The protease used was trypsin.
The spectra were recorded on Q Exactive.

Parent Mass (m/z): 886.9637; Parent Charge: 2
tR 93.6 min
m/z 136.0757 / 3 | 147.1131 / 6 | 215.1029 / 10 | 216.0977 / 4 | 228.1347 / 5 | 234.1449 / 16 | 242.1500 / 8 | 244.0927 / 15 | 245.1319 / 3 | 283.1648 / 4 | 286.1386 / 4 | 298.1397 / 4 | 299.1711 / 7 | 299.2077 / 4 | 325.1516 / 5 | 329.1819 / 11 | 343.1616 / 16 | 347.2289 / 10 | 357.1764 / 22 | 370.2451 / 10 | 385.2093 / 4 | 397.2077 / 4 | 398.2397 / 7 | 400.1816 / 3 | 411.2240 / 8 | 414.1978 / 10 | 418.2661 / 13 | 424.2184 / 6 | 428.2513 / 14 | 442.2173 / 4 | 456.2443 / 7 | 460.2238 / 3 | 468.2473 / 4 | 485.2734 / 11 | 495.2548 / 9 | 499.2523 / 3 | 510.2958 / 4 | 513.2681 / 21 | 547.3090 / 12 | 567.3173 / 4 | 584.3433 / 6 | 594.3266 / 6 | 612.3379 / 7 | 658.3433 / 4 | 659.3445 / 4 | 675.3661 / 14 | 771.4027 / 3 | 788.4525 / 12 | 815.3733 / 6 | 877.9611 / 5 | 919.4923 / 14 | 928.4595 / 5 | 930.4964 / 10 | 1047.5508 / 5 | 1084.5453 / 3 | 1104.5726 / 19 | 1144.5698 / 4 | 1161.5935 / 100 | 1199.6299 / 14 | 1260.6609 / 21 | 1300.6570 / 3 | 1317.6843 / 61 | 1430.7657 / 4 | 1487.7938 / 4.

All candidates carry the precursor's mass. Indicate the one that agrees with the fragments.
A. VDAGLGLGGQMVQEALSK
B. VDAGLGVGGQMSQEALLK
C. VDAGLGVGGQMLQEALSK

(C)
Ion matches (b and y): 16 for A, 17 for B and 22 for C.

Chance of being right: 0.99
Explained peaks:
y1	147.1131
y2	234.1449
y3	347.2289
y4	418.2661
y5	547.3090
y6	675.3661
y7	788.4525
y8	919.4923
y9	1047.5508
y10	1104.5726
y11	1161.5935
y12	1260.6609
y13	1317.6843
y13^2	659.3445
y14	1430.7657
y15	1487.7938
b2	215.1029
b3	286.1386
b4	343.1616
b5	456.2443
b6	513.2681
b7	612.3379
y6-NH3	658.3433
y11-NH3	1144.5698
y13-NH3	1300.6570
y16-NH3^2	771.4027
b4-H2O	325.1516
b6-H2O	495.2548
b7-H2O	594.3266
a5	428.2513
a6	485.2734
a7	584.3433
precursor-H2O^2	877.9611
internal GLG	228.1347
internal LQ	242.1500
internal DAG	244.0927
internal ML	245.1319
internal AGLG	299.1711
internal DAGL	357.1764